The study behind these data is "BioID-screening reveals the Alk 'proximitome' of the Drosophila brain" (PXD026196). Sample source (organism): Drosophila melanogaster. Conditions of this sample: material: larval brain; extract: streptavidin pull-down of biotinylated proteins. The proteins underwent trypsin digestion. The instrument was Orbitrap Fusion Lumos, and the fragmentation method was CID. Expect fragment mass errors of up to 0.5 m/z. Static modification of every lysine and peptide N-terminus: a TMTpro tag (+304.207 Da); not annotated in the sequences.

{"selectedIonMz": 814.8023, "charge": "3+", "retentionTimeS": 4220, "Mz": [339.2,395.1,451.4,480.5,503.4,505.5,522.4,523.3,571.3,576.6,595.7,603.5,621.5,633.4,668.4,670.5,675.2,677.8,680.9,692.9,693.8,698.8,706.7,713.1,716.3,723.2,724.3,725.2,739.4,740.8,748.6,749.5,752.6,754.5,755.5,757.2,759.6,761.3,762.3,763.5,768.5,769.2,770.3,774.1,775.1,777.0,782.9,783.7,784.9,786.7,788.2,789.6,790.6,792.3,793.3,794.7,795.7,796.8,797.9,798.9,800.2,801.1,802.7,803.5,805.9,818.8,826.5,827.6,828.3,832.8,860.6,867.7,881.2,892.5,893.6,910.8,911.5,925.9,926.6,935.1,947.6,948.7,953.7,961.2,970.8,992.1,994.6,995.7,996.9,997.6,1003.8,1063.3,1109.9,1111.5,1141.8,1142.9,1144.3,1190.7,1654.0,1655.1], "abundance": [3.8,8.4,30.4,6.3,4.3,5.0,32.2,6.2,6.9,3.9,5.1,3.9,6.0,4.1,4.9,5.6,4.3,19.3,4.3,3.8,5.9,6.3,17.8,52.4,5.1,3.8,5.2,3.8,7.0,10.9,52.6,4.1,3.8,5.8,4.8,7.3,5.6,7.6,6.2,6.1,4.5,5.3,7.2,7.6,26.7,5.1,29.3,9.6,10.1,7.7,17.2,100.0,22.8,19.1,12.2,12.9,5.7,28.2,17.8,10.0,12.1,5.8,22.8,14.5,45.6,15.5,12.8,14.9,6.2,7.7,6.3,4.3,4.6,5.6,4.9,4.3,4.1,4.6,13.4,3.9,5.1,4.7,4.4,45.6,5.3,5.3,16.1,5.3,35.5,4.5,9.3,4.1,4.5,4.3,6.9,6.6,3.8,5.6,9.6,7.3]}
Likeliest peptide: TVYSAPAPVYAASAPAVAK
How sure: very high
PTMs: only the fixed ones
Formula: C101[13C]14H182N22[15N]4O31
Calculated mass: 2441.3815 Da
Precursor mass error: +1.4 ppm
Cleavages seen: 11 of 18
Protein match: MIP24391p (Dmel\CG8541, Q9VS76)
Measured neutral mass: 2441.385 Da
Residues the ladder does not order: T1-A5, P6-A7, P8-V9, P15-A16
Fragment matches:
- y1, 451.4
- y2, 522.4
- y2 13C, 523.3
- y3-H2O, 603.5
- y3, 621.5
- b10++, 677.8
- b11++, 713.1
- b12++, 748.6
- b13-H2O++, 782.9
- y5, 789.6
- y5 13C, 790.6
- b13++, 792.3
- y14-H2O++, 800.2
- b5, 826.5
- b14++, 827.6
- y6, 860.6
- y7, 947.6
- b17++, 961.2
- b7, 994.6
- b7 13C, 995.7
- b18++, 996.9
- b9, 1190.7
- b14, 1654.0
- b14 13C, 1655.1